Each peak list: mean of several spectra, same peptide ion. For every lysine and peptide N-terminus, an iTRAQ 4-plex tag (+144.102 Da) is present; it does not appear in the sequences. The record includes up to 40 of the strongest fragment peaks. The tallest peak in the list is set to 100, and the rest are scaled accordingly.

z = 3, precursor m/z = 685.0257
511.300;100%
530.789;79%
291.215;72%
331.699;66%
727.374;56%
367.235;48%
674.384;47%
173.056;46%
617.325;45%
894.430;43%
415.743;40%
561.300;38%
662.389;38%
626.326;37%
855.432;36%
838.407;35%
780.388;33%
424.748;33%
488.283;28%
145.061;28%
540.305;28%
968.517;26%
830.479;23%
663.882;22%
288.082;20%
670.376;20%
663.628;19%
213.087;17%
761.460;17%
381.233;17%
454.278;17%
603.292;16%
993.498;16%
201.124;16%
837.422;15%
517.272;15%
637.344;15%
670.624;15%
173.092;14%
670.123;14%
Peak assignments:
488.283,y4
617.325,y5
780.388,y6
894.430,y7
993.498,y8
603.292,y10++
662.389,b3
331.699,b3++
761.460,b4
381.233,b4++
424.748,b5++
530.789,b7++
637.344,b9++
830.479,b5-H2O
415.743,b5-H2O++
First choice: KMNVSPDVNYEELAR - 99%
Elemental formula: C83[13C]6H145N23[15N]2O28S
Explained intensity: 39%
Backbone bonds with an ion: 8 of 14
Order not fixed by the main ion series: K1-N3, P6-D7, E12-R15

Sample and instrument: The sample under study is from Plasmodium falciparum. Fragmentation: HCD.